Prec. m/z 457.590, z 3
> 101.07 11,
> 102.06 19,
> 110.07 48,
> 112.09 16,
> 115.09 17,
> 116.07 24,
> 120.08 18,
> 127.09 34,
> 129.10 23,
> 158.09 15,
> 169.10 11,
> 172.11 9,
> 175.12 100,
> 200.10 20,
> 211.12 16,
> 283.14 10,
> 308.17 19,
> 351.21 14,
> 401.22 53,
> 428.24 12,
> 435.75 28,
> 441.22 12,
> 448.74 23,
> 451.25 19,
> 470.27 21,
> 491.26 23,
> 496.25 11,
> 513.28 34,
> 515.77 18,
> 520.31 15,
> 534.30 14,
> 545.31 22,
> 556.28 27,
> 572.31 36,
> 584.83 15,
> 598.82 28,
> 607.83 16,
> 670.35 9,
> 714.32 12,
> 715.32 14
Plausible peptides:
  ARLEAERGALER, probability 0.99
Elemental formula: C56H99N21O19; Calculated mass: 1369.7426 Da; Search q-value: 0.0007; From protein: Co-chaperone protein HscB (Hsc20) (hscB, A0A0S4KM00); Position in protein: 164-175; Protein's organism: Candidatus Nitrospira; Observed mass: 1369.748 Da
Peak annotations: Imm-E 102.06; Imm-R-NH3 112.09; y1-NH3 158.09; y1 175.12; b2-NH3 211.12; y6^2 351.21; y8^2 451.25; b4 470.27; y9^2 515.77; b10^2 534.30; y5 545.31; y10^2 572.31; b11^2 598.82; b6 670.35

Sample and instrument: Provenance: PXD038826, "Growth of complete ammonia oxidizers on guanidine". The sample was obtained from Candidatus Nitrospira inopinata. Protease used: trypsin. Mass spectrometer Q Exactive HF, fragmentation HCD.